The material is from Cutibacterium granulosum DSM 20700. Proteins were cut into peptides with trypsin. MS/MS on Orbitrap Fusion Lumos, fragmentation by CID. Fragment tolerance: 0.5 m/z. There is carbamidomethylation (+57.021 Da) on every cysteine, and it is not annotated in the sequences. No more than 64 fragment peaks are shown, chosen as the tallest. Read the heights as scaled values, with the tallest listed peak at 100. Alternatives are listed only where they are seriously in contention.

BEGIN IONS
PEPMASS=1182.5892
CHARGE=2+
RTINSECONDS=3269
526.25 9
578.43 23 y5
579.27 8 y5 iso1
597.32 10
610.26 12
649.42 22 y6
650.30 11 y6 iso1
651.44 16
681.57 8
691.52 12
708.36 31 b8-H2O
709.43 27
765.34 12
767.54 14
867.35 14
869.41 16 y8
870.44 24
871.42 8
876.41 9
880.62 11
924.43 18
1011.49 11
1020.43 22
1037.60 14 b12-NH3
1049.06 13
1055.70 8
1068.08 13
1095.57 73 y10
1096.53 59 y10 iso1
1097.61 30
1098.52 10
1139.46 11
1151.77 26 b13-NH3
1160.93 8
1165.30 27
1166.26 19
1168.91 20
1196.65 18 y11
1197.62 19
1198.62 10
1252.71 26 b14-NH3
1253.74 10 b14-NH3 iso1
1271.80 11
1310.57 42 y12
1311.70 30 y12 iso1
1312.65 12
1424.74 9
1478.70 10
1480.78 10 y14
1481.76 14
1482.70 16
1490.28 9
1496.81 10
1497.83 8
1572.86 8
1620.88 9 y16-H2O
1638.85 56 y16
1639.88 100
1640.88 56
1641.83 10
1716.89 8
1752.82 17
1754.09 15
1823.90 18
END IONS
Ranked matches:
1. VNLGGTAIGTGINTPEGYAATACR - 90%
Chemical formula: C99H162N30O35S | Theoretical neutral mass: 2363.1540 Da | Error: +4.2 ppm | Explained intensity: 39% | Bonds covered: 8 of 23 | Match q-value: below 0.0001 | From protein: Aspartate ammonia-lyase (aspA, U1EXG3) | Position in protein: 139-162 | Organism: Cutibacterium granulosum | Measured neutral mass: 2363.164 Da | Residues the ladder does not order: V1-I8, G9-T10, G11-I12, P15-E16, G17-Y18, A20-R24